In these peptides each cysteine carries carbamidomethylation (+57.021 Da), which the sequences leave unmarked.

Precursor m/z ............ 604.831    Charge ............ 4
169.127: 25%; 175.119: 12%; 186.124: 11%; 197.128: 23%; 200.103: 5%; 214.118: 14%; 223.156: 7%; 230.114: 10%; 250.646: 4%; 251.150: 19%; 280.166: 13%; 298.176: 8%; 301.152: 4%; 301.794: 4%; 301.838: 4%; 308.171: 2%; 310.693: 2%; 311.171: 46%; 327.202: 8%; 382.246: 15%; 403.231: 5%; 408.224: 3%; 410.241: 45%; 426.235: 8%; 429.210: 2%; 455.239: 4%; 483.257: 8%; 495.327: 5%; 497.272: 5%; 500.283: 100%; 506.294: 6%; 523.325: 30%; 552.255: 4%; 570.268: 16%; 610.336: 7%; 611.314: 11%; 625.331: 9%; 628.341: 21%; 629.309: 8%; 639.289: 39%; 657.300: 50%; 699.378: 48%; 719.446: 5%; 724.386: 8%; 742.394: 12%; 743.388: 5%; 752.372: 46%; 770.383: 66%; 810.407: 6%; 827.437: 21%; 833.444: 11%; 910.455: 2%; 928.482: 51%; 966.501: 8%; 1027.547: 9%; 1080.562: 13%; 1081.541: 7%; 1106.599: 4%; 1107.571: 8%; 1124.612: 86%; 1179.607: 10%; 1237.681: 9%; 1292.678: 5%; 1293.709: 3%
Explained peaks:
175.12 → y1 +R
403.23 → y3 +VE
500.28 → y4 +P
250.65 → y4^2
628.34 → y5 +Q
699.38 → y6 +A
827.44 → y7 +Q
928.48 → y8 +T
1027.55 → y9 +V
1124.61 → y10 +P
1237.68 → y11 +I
251.15 → b2 +HL
308.17 → b3 +G
455.24 → b4 +F
570.27 → b5 +D
657.30 → b6 +S
770.38 → b7 +I
966.50 → b9 +PV
1179.61 → b11 +NV
483.26 → y4-17
610.34 → y5-18
611.31 → y5-17
810.41 → y7-17
1106.60 → y10-18
1107.57 → y10-17
552.26 → b5-18
639.29 → b6-18
752.37 → b7-18
223.16 → a2
186.12 → int(VN-28)
197.13 → int(PV)
200.10 → int(QA)
214.12 → int(VN)
230.11 → int(TQ)
280.17 → int(SIP-18)
298.18 → int(SIP)
301.15 → int(TQA)
311.17 → int(PVN)
327.20 → int(NVI)
410.24 → int(PVNV)
426.24 → int(PVTQ)
429.21 → int(TQAQ)
497.27 → int(PVTQA)
523.33 → int(PVNVI)
625.33 → int(PVTQAQ)
Top candidate: HLGFDSIPVNVIPVTQAQPVER
Posterior probability: 99%
Explained intensity: 86% | Bond coverage: 17 of 21 | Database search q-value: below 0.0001 | Protein's organism: Sordaria macrospora | Stretches of unproven order: H1-L2, P8-V9, N10-V11, V20-E21

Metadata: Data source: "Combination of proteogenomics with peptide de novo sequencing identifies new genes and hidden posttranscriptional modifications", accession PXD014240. The sample was prepared from Sordaria macrospora. Sample conditions: strain: R19027 (wild type); genotype: wild type; genome: PRJNA391581; material: mycelium; time: 7 days; medium: BMM liquid medium; method: trypsin digestion, pH 8. Enzymatic digestion was performed using trypsin.